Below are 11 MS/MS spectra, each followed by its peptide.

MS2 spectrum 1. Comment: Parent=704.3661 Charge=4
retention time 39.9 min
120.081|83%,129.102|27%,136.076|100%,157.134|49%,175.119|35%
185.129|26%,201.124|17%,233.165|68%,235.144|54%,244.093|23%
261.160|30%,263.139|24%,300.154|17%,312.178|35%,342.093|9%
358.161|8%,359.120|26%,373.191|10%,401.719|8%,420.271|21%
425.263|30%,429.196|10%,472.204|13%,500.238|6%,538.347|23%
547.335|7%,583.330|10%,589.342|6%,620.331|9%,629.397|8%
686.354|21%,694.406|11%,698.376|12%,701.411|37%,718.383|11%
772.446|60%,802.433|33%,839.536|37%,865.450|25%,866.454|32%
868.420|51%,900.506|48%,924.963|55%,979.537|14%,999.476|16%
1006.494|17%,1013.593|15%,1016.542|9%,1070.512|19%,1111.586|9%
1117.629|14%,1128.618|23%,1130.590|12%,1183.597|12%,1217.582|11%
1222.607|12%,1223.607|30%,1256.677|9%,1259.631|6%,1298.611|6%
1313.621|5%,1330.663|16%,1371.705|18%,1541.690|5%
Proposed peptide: IFLDRLEENEAIDQDLQAYILHR, 0.99
Share of listed intensity explained: 57%
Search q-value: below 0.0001
From protein: Protein TANC2 (TANC2, Q9HCD6)
Protein's organism: Homo sapiens
Order taken from the database: I1-F2, L3-E8
Annotation: 136.076 -> Imm-Y | 120.081 -> Imm-F | 233.165 -> a2 | 772.446 -> y6 | 157.134 -> int(AI-CO) | 900.506 -> y7 | 701.411 -> y5 | 312.178 -> y2 | 175.119 -> y1 | 425.263 -> y3 | 261.160 -> b2 | 185.129 -> int(AI) | 359.120 -> int(DQD) | 538.347 -> y4 | 1128.618 -> y9 | 244.093 -> int(EN) | 686.354 -> y11^2+ | 1371.705 -> y11 | 300.154 -> int(AID) | 1330.663 -> b11 | 1013.593 -> y8 | 472.204 -> int(IDQD) | 1130.590 -> b9 | 429.196 -> int(EAID) | 1016.542 -> b8 | 1256.677 -> y10 | 1111.586 -> y9-NH3 | 620.331 -> y10-NH3^2+ | 1259.631 -> b10

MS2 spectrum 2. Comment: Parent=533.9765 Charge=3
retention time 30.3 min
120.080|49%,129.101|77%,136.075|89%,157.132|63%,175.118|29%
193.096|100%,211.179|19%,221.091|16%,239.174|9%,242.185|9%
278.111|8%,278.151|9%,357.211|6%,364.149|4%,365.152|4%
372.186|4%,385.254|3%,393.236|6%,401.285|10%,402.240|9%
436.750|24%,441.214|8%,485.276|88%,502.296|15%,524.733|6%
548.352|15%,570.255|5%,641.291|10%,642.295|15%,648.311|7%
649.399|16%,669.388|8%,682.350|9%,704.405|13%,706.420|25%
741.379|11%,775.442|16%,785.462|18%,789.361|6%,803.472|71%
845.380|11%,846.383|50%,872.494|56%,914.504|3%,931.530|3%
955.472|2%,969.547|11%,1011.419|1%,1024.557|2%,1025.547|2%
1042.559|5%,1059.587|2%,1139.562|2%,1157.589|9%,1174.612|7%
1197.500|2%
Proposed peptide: ALLKDQQPGTFLLR, 0.99
Share of listed intensity explained: 34%
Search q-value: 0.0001
From protein: Signal transducer and activator of transcription 1-alpha/beta (STAT1, P42224)
Protein's organism: Homo sapiens
Order taken from the database: A1-K4
Annotation: 803.472 -> y7 | 157.132 -> a2 | 120.080 -> Imm-F | 175.118 -> y1 | 706.420 -> y6 | 785.462 -> y7-H2O | 649.399 -> y5 | 548.352 -> y4 | 704.405 -> b13-H2O^2+ | 401.285 -> y3 | 402.240 -> y7^2+ | 1157.589 -> y10-NH3 | 669.388 -> b6 | 1174.612 -> y10 | 357.211 -> int(LKD) | 393.236 -> y7-H2O^2+ | 1042.559 -> y9-NH3 | 372.186 -> int(KDQ) | 914.504 -> y8-NH3 | 931.530 -> y8 | 1059.587 -> y9

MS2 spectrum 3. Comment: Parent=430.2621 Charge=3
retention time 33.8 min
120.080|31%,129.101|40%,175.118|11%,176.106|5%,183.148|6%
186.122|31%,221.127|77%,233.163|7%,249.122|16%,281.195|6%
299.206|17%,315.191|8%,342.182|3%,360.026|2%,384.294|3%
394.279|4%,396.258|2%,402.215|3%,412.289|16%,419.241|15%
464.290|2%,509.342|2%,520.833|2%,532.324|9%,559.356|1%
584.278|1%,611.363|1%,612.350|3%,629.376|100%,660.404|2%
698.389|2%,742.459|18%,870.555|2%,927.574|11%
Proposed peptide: TFIGKIPIMLR, 0.99
Share of listed intensity explained: 82%
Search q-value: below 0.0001
From protein: DNA-directed RNA polymerase II subunit RPB2 (POLR2B, P30876)
Protein's organism: Homo sapiens
Order taken from the database: T1-F2, G4-K5, M9-L10
Annotation: 629.376 -> y5 | 221.127 -> a2 | 186.122 -> int(GK) | 120.080 -> Imm-F | 742.459 -> y6 | 299.206 -> int(IGK) | 412.289 -> int(IGKI) | 249.122 -> b2 | 419.241 -> y3 | 927.574 -> y8 | 175.118 -> y1 | 532.324 -> y4 | 315.191 -> y5^2+ | 612.350 -> y5-NH3 | 402.215 -> y3-NH3 | 342.182 -> int(PIM) | 396.258 -> int(GKIP) | 660.404 -> b6 | 464.290 -> y8^2+ | 520.833 -> y9^2+

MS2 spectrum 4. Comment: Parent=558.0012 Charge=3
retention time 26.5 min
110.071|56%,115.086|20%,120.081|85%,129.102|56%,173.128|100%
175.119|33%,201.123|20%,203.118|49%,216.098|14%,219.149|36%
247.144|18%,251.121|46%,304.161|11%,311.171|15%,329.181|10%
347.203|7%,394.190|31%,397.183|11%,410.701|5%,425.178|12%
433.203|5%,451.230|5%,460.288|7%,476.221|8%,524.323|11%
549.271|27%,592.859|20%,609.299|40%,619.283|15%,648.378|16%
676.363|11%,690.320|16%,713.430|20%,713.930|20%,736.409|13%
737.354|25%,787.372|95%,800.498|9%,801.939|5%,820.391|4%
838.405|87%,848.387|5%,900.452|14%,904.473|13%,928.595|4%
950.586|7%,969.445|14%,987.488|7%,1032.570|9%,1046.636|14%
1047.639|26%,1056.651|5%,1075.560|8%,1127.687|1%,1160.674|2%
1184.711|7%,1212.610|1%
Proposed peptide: FVIQGAGAKVDAVIRK, 0.90
Share of listed intensity explained: 24%
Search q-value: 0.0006
From protein: Stalled ribosome sensor GCN1 (GCN1, Q92616)
Protein's organism: Homo sapiens
Order taken from the database: F1-V2, I3-Q4, G7-A8, V10-K16
Annotation: 120.081 -> Imm-F | 129.102 -> y1-H2O | 219.149 -> a2 | 713.930 -> y14^2+ iso1 | 592.859 -> y12^2+ | 713.430 -> y14^2+ | 247.144 -> b2 | 648.378 -> y13-NH3^2+ | 800.498 -> y7 | 1184.711 -> y12 | 1056.651 -> y10 | 928.595 -> y8 | 1127.687 -> y11

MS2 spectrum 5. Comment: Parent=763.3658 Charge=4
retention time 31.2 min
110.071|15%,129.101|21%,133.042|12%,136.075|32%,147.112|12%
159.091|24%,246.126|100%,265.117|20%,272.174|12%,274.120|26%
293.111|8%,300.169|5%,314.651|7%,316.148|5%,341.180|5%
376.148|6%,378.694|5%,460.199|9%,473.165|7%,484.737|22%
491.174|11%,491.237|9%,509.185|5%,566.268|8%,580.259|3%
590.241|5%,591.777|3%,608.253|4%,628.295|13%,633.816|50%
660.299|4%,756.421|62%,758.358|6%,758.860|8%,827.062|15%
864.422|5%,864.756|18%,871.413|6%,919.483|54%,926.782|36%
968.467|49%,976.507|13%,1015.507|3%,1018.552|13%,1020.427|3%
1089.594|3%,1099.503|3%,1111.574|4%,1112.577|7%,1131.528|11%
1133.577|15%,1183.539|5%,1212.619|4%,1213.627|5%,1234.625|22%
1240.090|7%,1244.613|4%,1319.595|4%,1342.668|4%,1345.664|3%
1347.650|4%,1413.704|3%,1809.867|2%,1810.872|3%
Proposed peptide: C[+57.0215]IWLNSQFREEEITLYPDKHGC[+57.0215]VR, 0.90
Share of listed intensity explained: 34%
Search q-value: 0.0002
From protein: Ubiquitin carboxyl-terminal hydrolase 7 (USP7, Q93009)
Protein's organism: Homo sapiens
Order taken from the database: C1-I2, L4-I13, G21-R24
Annotation: 968.467 -> y8 | 136.075 -> Imm-Y | 274.120 -> b2 | 159.091 -> Imm-W | 484.737 -> y8^2+ | 110.071 -> Imm-H | 628.295 -> y5 | 133.042 -> a1 | 272.174 -> int(IW-CO) | 1131.528 -> y9 | 491.237 -> y4 | 460.199 -> b3 | 566.268 -> y9^2+ | 758.860 -> precursor-H2O^4+ | 314.651 -> y5^2+ | 376.148 -> int(YPD) | 871.413 -> y7 | 378.694 -> y6^2+ | 300.169 -> int(IW) | 341.180 -> int(PDK) | 864.422 -> y21^3+ | 1244.613 -> y10 | 1345.664 -> y11

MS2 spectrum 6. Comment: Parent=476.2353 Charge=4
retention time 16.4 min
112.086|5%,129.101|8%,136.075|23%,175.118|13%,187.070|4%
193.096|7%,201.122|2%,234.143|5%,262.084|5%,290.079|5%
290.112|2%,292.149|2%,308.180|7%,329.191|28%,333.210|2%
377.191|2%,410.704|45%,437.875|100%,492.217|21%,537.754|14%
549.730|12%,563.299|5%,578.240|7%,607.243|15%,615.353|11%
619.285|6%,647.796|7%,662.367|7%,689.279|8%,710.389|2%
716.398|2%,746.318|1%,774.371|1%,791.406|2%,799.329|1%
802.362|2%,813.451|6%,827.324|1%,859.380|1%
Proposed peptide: TDRGGDSIGETPTPGASKR, 0.90
Share of listed intensity explained: 14%
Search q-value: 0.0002
From protein: Splicing factor 3B subunit 1 (SF3B1, O75533)
Protein's organism: Homo sapiens
Order taken from the database: T1-S7, E10-T11, P14-K18
Annotation: 175.118 -> y1 | 615.353 -> y6 | 689.279 -> b7 | 308.180 -> y6^2+ | 813.451 -> y8 | 112.086 -> Imm-R-NH3 | 716.398 -> y7 | 802.362 -> b8 | 774.371 -> a8 | 859.380 -> b9

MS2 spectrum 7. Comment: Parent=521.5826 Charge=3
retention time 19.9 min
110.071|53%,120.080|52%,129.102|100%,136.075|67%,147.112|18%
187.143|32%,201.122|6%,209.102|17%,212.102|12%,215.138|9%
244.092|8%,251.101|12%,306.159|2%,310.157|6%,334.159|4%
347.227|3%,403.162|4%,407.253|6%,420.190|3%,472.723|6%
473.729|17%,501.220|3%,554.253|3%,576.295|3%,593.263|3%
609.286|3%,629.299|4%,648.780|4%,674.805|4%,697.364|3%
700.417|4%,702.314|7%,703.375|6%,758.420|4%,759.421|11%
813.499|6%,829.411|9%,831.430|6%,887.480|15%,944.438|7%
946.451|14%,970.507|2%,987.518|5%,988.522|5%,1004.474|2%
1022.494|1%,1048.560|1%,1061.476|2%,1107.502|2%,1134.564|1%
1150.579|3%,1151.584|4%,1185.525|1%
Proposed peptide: TLMGVDPGYKHGC[+57.0215]K, 0.90
Share of listed intensity explained: 55%
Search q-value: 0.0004
From protein: S1 RNA-binding domain-containing protein 1 (SRBD1, Q8N5C6)
Protein's organism: Homo sapiens
Order taken from the database: T1-L2, G4-V5, P7-K10, H11-C13
Annotation: 129.102 -> y1-H2O | 136.075 -> Imm-Y | 110.071 -> Imm-H | 187.143 -> a2 | 147.112 -> y1 | 473.729 -> y8^2+ | 946.451 -> y8 | 215.138 -> b2 | 674.805 -> y12^2+ | 403.162 -> int(MGVD) | 501.220 -> y4 | 609.286 -> y11^2+ | 1061.476 -> y9

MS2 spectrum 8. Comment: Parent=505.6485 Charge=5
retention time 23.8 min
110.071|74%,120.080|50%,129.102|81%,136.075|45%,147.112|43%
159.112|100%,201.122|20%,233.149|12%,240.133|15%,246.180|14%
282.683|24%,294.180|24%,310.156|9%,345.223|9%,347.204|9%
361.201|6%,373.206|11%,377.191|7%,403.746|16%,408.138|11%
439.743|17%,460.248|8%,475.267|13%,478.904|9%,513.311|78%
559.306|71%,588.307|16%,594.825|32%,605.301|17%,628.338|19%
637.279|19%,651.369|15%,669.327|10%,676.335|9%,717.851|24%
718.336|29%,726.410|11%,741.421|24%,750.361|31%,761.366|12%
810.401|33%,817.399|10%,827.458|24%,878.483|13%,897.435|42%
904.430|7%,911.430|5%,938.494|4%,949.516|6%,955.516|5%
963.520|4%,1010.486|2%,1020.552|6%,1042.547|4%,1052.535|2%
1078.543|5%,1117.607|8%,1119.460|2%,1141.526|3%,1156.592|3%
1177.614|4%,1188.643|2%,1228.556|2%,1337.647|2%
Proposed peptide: SVEGRPMFVSPC[+57.0215]VDKSKNPDFK, 0.90
Share of listed intensity explained: 30%
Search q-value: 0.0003
From protein: Spliceosome associated factor 3, U4/U6 recycling protein (SART3, Q15020)
Protein's organism: Homo sapiens
Order taken from the database: S1-F8, K15-D20
Annotation: 159.112 -> a2 | 129.102 -> y1-H2O | 120.080 -> Imm-F | 147.112 -> y1 | 717.851 -> y12^2+ | 294.180 -> y2 | 761.366 -> y13^2+ | 669.327 -> y11^2+ | 478.904 -> y12^3+ | 904.430 -> b8 | 1078.543 -> y9 | 963.520 -> y8 | 1177.614 -> y10 | 1337.647 -> y11

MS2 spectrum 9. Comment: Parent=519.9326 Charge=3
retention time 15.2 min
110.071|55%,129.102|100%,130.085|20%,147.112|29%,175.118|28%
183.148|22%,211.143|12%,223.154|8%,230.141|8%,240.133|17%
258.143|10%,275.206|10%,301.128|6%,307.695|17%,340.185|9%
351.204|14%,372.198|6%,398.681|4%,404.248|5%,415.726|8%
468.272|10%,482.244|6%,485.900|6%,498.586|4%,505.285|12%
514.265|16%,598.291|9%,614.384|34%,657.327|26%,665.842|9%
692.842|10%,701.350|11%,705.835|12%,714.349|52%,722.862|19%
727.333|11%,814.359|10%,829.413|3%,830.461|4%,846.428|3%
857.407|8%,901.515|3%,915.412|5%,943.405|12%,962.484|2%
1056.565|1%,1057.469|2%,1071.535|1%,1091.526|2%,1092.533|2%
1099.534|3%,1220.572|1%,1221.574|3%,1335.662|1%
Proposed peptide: INSQREEIERQR, 0.90
Share of listed intensity explained: 29%
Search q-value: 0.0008
From protein: Serine/threonine-protein kinase tousled-like 2 (TLK2, Q86UE8)
Protein's organism: Homo sapiens
Order taken from the database: S3-E6, I8-E9, R10-Q11
Annotation: 714.349 -> y11-NH3^2+ | 175.118 -> y1 | 657.327 -> y10-NH3^2+ | 722.862 -> y11^2+ | 514.265 -> precursor-NH3^3+ | 351.204 -> y5^2+ | 665.842 -> y10^2+ | 230.141 -> y3^2+ | 857.407 -> b7 | 415.726 -> y6^2+ | 372.198 -> int(SQR) | 482.244 -> y11^3+ | 1099.534 -> b9 | 829.413 -> a7 | 1071.535 -> a9

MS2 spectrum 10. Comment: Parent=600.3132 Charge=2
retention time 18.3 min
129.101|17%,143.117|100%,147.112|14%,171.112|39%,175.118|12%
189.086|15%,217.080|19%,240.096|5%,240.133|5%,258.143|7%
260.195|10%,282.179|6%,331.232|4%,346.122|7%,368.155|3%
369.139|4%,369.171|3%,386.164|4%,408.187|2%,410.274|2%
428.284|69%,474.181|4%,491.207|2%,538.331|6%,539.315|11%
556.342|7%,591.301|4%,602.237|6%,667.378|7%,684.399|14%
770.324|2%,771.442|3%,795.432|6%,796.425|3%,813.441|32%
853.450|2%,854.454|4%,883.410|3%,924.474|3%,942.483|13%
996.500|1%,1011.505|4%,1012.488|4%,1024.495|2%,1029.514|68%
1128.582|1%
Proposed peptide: AVSEEQQPALK, 0.99
Share of listed intensity explained: 89%
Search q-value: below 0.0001
From protein: ATP-binding cassette sub-family F member 1 (ABCF1, Q8NE71)
Protein's organism: Homo sapiens
Order taken from the database: none
Annotation: 143.117 -> a2 | 428.284 -> y4 | 1029.514 -> y9 | 171.112 -> b2 | 813.441 -> y7 | 217.080 -> int(SE) | 129.101 -> y1-H2O | 189.086 -> int(SE-CO) | 684.399 -> y6 | 147.112 -> y1 | 942.483 -> y8 | 539.315 -> y5-NH3 | 260.195 -> y2 | 667.378 -> y6-NH3 | 556.342 -> y5 | 258.143 -> b3 | 346.122 -> int(SEE) | 282.179 -> int(PAL) | 795.432 -> y7-H2O | 240.133 -> b3-H2O | 474.181 -> int(SEEQ) | 386.164 -> int(EQQ) | 331.232 -> y3 | 1012.488 -> y9-NH3 | 1011.505 -> y9-H2O | 368.155 -> int(EQQ-H2O) | 924.474 -> y8-H2O | 369.171 -> b4-H2O | 410.274 -> y4-H2O | 1128.582 -> y10

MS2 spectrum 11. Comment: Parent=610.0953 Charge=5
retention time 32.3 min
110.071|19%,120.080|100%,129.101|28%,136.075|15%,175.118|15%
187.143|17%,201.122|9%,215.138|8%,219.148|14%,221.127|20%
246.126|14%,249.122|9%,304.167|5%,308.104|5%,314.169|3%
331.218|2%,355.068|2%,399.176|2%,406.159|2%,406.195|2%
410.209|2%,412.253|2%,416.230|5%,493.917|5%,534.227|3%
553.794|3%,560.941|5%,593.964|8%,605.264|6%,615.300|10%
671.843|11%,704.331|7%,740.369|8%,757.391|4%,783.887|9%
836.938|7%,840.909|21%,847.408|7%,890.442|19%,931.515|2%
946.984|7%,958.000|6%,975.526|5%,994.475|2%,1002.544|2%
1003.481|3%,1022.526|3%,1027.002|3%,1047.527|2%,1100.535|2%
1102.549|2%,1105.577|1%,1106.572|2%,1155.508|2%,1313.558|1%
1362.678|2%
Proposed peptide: FVFHNTTFC[+57.0215]IVNSHLAAHVEDFERR, 0.99
Share of listed intensity explained: 64%
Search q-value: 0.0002
From protein: Inositol polyphosphate 5-phosphatase OCRL (OCRL, Q01968)
Protein's organism: Homo sapiens
Order taken from the database: F1-T7, A16-D21, F22-E23
Annotation: 120.080 -> Imm-F | 840.909 -> y14^2+ | 221.127 -> int(TF-CO) | 110.071 -> Imm-H | 890.442 -> y15^2+ | 175.118 -> y1 | 219.148 -> a2 | 671.843 -> y11^2+ | 615.300 -> y10^2+ | 783.887 -> y13^2+ | 249.122 -> int(TF) | 740.369 -> y12^2+ | 593.964 -> y15^3+ | 946.984 -> y16^2+ | 847.408 -> b7 | 308.104 -> int(FC[+57.0215]) | 560.941 -> y14^3+ | 304.167 -> y4^2+ | 493.917 -> y12^3+ | 1027.002 -> y17^2+ | 331.218 -> y2 | 994.475 -> b8 | 1100.535 -> y18^2+ | 399.176 -> int(FHN)

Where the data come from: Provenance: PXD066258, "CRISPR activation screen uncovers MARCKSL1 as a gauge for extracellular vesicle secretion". organism=Homo sapiens. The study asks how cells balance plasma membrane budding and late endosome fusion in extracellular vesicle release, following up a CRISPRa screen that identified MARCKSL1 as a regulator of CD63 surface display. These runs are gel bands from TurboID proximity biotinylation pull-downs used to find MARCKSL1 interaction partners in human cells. The peptides come from proteins digested with trypsin. The spectra were recorded with HCD fragmentation.